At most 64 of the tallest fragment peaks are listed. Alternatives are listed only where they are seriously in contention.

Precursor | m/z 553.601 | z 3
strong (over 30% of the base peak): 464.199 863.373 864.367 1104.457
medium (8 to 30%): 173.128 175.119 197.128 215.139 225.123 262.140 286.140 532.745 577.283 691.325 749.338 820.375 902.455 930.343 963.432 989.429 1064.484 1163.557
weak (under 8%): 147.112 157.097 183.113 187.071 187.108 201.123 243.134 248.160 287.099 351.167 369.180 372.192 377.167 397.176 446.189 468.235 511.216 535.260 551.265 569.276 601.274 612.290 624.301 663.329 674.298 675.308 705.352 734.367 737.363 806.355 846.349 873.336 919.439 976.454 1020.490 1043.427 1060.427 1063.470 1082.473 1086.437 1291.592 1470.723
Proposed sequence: GMPPAMATPAAGDKDTK
Confidence: 0.80
Identified fragments:
y1: 147.112
y2: 248.160
y6: 663.329
y7: 734.367
y9: 902.455
y15: 1470.723

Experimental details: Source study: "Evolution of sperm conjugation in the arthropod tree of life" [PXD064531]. Conditions of this sample: organism: Cuerna striata; material: spermatostyles (pooled from several males); extract: SDS-PAGE gel slice, in-gel tryptic digest; fraction: gel slice 3. The peptides result from digestion with trypsin. Acquired on Orbitrap Fusion Lumos.